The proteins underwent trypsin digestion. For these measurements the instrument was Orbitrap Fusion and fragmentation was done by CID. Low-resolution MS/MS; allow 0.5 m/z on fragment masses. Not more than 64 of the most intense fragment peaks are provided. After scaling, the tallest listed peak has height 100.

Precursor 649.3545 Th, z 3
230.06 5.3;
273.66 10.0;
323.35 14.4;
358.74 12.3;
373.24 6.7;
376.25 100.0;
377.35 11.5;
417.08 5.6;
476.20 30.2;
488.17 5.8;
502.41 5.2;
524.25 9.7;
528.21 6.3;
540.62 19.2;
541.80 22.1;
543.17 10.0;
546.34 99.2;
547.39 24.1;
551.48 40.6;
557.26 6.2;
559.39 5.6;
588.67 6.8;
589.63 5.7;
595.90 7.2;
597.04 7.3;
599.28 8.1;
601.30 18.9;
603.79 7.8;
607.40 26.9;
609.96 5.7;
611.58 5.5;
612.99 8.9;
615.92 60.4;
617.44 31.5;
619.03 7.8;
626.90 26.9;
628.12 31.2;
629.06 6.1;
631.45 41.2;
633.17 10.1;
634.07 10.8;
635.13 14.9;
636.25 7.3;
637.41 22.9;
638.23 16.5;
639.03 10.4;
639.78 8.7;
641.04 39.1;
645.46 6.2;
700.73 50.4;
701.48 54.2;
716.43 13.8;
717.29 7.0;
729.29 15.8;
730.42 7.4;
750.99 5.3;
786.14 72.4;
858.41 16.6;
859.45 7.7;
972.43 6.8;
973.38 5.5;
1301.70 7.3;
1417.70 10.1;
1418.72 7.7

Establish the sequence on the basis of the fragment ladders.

The precursor has m/z 649.3545 and charge 3+, which gives a neutral mass of 1945.042 Da.

y series (read from the C-terminus; start 19.018, water plus a proton):
y1 376.25: +357.23 = K(+229.16)
y? 546.34: +170.09 = a gap that could be A + V, or G + L/I
y? 645.46: +99.12 = V
y? 716.43: +70.97 = A
Subtract the last y ion from the whole peptide (MH+): 1229.62 = an unread stretch

b series, reading in from the N-terminus, initial value a proton (1.007):
b2 488.17: +487.16 = maybe E + E, after taking off the terminal +229.16
b3 601.30: +113.13 = L/I
b4 729.29: +127.99 = Q
b5 858.41: +129.12 = E
b6 972.43: +114.02 = N
b? 1301.70: +329.27 = an unread stretch
Mass difference, last b ion to MH+ minus H2O: 626.34 = an unread stretch

Across the two ladders, b 972.43 to the complement of y 716.43: 258.20 = maybe E + E

What the steps support is [487.16]LQEN[258.20]AV[170.09]K(+229.16); they leave the rest open. Any L could be I.

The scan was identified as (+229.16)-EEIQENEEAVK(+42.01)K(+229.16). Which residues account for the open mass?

Gap 487.16 -> (+229.16)-EE (487.248)
Gap 258.20 -> EE (258.085)
Gap 170.09 -> K(+42.01) (170.106)
Calculated mass 1945.041 Da; observed 1945.042 Da.

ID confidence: 0.99
Assigned peaks:
y2++	273.66
y3++	323.35
y4++	358.74
y1	376.25
y1 isotope	377.35
b2	488.17
y2	546.34
y2 isotope	547.39
b7++	551.48
b3	601.30
b8++	615.92
y3	645.46
b10++	700.73
y4	716.43
y4 isotope	717.29
b4	729.29
b4 isotope	730.42
b11++	786.14
b5	858.41
b5 isotope	859.45
b6	972.43
b9	1301.70